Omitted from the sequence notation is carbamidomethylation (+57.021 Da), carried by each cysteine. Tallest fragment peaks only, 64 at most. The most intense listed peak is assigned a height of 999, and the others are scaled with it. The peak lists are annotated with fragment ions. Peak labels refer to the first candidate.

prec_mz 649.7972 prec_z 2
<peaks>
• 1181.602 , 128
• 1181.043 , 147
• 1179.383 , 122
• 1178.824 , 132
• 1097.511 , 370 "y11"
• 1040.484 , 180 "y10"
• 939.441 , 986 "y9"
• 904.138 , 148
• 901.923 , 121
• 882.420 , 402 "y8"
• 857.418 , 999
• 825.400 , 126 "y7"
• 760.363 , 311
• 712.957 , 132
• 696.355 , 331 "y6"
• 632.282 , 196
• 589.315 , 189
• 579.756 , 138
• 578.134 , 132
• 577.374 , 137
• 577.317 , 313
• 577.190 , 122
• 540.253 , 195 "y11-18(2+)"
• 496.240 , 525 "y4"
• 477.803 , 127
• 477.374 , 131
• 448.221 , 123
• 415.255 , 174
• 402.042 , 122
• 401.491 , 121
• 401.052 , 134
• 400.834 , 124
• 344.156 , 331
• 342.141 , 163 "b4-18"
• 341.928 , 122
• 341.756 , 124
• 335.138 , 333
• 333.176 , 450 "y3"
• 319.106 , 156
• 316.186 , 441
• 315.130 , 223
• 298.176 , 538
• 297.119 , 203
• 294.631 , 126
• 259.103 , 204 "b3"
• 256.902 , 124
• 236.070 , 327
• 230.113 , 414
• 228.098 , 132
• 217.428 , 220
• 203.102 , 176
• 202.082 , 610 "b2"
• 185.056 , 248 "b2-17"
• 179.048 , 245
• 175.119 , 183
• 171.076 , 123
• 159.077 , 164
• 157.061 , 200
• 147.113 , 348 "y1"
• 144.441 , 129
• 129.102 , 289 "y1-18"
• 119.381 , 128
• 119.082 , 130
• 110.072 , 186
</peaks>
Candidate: SNGTGGESIYGEK (0.99)
Mass error: +0.9 ppm | Intensity explained: 35% | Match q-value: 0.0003 | Protein match: Peptidyl-prolyl cis-trans isomerase D (A0A0F7SIT2) | Location: 85-97 | Measured neutral mass: 1297.580 Da

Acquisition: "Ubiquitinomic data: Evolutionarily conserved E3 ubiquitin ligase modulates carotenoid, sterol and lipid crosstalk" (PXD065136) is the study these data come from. Derived from Phaffia rhodozyma. Conditions of this sample: strain: CBS 6938; material: cells; time: 12 h culture; extract: K-ε-GG ubiquitin remnant peptide enrichment. Digestion of the proteins employed trypsin. Instrument: Q Exactive HF-X (fragmentation by HCD).